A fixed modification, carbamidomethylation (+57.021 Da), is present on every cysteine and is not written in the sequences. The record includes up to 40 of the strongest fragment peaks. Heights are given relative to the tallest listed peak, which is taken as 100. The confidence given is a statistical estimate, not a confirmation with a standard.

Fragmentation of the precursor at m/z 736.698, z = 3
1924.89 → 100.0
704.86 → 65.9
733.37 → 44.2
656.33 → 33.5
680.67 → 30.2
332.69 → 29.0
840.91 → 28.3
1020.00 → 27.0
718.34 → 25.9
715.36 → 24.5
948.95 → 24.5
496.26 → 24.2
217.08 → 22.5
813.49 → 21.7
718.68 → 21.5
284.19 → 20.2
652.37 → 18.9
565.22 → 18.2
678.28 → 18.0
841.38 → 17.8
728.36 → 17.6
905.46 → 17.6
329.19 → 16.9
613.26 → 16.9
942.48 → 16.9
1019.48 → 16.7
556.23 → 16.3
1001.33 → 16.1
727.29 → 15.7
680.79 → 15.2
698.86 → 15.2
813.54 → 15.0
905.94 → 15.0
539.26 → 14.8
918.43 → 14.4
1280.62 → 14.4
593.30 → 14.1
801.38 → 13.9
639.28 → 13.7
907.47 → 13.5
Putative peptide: AVLDEGGTGPGPN[Deamidated]GGDAAVATRPK, medium
Marked peaks: 1924.89 (y(21)); 704.86 (y(15)++); 733.37 (y(16)++); 656.33 (y(14)++); 840.91 (y(19)++); 813.49 (y(8)); 284.19 (b(3)); 905.46 (y(20)++); 329.19 (int(ATR)); 1019.48 (y(22)++)

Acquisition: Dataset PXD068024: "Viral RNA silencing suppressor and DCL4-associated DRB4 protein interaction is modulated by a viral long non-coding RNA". Derived from Nicotiana benthamiana. Sample conditions: material: leaf; treatment: TurboID-EYFP-p14 (bait); extract: streptavidin enrichment of biotinylated proteins; dose: 200 µM biotin; time: 40 h post-infiltration plus 6 h biotin; method: timsTOF Pro 2, DDA. The protein sample was treated with trypsin for digestion.